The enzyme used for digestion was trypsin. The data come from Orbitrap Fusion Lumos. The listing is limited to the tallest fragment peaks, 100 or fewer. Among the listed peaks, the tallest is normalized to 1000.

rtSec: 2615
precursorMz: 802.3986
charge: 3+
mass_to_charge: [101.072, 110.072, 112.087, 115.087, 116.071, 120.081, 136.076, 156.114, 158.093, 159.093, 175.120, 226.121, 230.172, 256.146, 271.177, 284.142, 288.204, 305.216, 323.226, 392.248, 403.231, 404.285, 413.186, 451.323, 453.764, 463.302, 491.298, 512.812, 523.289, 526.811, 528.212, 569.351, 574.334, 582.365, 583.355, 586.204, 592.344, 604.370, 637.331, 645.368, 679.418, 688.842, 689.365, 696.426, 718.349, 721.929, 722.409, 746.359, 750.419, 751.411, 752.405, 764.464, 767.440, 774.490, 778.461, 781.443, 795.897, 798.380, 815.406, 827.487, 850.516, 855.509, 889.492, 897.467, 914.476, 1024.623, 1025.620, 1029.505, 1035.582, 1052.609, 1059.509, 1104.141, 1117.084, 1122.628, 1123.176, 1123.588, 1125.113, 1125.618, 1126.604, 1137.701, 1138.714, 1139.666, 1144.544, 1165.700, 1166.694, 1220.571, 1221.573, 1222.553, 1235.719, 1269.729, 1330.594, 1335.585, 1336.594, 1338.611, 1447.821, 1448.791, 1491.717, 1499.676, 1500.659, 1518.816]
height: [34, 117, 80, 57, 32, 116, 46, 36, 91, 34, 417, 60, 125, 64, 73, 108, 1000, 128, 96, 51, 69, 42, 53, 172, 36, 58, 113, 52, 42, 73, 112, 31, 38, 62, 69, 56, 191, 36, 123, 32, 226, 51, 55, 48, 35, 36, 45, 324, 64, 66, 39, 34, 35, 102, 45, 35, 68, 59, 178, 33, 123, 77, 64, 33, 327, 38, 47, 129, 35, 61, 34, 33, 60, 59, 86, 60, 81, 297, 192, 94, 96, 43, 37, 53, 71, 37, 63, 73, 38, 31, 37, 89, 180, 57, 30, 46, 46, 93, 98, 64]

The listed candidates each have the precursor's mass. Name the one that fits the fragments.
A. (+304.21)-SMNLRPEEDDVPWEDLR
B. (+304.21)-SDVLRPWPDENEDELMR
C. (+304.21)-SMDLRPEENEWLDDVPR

A, namely (+304.21)-SMNLRPEEDDVPWEDLR. Series b and y, matched ions: 19 for A, 2 for B and 6 for C.

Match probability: 0.99
Matched peaks:
y1 175.120
y2 288.204
y3 403.231
y5 718.349
y6 815.406
y7 914.476
y8 1029.505
y9 1144.544
y12 1499.676
b1 392.248
b2 523.289
b3 637.331
b4 750.419
b5++ 453.764
b9++ 688.842
b10 1491.717
b10++ 746.359
b11++ 795.897
b15++ 1059.509
y1-NH3 158.093
y2-NH3 271.177
y6-NH3 798.380
b5-NH3 889.492
int PWE 413.186
int PWED 528.212
int PEEDD 586.204
imm(R-NH3) 112.087
imm(W) 159.093
intact tag 305.216